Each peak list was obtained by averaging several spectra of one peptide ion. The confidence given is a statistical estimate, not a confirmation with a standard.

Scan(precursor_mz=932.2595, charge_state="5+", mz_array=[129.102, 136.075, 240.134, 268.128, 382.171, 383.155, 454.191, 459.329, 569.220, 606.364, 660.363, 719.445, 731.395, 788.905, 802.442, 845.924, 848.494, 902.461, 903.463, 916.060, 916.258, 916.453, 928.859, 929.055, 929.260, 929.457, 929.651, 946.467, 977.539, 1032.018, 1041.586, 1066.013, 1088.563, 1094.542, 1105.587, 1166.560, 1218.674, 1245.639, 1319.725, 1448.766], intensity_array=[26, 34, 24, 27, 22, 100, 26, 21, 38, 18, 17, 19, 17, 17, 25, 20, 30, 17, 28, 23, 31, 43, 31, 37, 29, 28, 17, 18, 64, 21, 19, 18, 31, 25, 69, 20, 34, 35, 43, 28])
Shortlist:
* QGVDADINGLRQVLDNLTM[Oxidation]EKSDLEM[Oxidation]QYETLQEELM[Oxidation]ALKK - 0.60
* something else - 0.40
What each peak is: y1-H2O 129.10, immonium Y 136.08, b3-NH3 268.13, b4-H2O 382.17, b4-NH3 383.16, b5-NH3 454.19, y4 459.33, b6-NH3 569.22, y5 606.36, y11^2 660.36, y6 719.45, b14-H2O^2 731.40, b15-H2O^2 788.91, b16-H2O^2 845.92, y7 848.49, b17-H2O^2 902.46, precursor-NH3^5 928.86, precursor-NH3^5 13C 929.06, precursor-NH3^5 13C2 929.26, precursor-NH3^5 13C3 929.46, y8 977.54, y9-CH4SO 1041.59, y9-NH3 1088.56, y9 1105.59, y10 1218.67, y11 1319.73, y12 1448.77

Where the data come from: The analysed material came from Homo sapiens. Which fragmentation method? HCD.